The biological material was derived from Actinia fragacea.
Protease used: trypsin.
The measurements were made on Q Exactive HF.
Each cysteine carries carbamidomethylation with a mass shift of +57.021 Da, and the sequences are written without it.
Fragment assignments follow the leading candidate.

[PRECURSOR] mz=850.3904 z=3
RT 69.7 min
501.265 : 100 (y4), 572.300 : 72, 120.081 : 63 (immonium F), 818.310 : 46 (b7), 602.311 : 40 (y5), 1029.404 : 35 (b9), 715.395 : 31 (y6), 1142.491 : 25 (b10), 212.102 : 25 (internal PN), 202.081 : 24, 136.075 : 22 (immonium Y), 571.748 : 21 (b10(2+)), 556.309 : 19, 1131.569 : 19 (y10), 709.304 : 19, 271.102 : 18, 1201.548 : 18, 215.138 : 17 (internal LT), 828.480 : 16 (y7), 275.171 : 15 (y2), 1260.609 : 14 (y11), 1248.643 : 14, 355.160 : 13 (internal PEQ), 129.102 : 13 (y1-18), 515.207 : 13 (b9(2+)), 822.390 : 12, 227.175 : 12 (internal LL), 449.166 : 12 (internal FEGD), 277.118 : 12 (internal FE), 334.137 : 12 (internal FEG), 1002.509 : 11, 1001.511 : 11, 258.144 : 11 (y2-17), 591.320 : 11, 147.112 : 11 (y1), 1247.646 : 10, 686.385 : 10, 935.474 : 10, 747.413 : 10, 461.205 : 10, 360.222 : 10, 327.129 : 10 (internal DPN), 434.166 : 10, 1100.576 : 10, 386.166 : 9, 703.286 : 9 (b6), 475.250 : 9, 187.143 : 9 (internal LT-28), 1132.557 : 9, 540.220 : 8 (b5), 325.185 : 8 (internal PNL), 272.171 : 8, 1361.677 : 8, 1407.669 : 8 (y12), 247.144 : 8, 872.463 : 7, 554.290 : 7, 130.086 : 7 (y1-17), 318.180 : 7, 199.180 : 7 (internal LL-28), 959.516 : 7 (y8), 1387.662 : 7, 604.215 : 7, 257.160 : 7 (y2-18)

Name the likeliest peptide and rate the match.
VDHGMYDPNLFEGDMLLTPEQK
Reliability: high
Competing matches: nothing close

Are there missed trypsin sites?
No missed sites.